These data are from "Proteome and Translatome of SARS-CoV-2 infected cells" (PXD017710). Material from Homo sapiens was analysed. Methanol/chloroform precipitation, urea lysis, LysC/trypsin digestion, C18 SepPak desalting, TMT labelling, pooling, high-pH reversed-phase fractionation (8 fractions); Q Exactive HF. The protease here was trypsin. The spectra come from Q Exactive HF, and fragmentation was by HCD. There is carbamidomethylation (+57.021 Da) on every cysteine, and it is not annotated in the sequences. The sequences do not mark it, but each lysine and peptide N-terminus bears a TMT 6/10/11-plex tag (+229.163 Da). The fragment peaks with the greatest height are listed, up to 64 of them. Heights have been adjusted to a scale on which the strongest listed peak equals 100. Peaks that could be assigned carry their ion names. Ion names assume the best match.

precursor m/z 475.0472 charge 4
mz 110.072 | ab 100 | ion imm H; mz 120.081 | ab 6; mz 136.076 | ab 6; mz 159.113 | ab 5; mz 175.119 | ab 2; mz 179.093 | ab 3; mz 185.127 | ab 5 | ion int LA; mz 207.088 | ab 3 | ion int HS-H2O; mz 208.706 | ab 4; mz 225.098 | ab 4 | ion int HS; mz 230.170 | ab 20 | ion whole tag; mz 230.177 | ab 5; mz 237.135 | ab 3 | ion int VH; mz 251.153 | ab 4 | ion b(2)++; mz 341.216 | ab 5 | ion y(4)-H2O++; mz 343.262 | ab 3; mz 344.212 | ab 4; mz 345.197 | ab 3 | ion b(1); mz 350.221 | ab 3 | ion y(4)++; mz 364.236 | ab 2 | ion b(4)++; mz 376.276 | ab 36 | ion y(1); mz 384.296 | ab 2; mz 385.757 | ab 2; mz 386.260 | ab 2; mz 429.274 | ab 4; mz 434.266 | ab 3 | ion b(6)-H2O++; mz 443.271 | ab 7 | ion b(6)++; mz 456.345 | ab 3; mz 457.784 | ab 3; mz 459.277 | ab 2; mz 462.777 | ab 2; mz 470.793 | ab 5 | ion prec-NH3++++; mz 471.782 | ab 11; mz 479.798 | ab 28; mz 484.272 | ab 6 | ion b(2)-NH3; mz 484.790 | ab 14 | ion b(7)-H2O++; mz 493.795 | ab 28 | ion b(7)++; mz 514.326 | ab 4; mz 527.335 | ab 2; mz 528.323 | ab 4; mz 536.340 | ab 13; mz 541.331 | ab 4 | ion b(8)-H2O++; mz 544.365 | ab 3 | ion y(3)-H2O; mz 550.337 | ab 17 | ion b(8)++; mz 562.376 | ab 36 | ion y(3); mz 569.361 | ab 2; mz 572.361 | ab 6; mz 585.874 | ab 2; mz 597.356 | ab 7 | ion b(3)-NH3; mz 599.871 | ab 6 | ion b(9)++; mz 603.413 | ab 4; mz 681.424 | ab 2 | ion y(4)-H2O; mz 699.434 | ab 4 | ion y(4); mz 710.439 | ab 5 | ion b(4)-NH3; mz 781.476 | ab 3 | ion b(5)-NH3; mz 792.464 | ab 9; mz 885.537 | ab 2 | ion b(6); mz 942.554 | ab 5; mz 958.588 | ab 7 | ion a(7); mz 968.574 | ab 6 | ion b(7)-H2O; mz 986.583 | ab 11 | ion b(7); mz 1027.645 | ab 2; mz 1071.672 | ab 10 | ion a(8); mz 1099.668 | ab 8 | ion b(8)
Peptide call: DRLLASTLVHSVK, probability 99%
Error: +1.8 ppm
Matched intensity: 72%
Backbone bonds with an ion: 9 of 12
Source protein: Bcl-2-associated transcription factor 1 (BCLAF1, Q9NYF8)
Protein positions: 568-580
Organism: Homo sapiens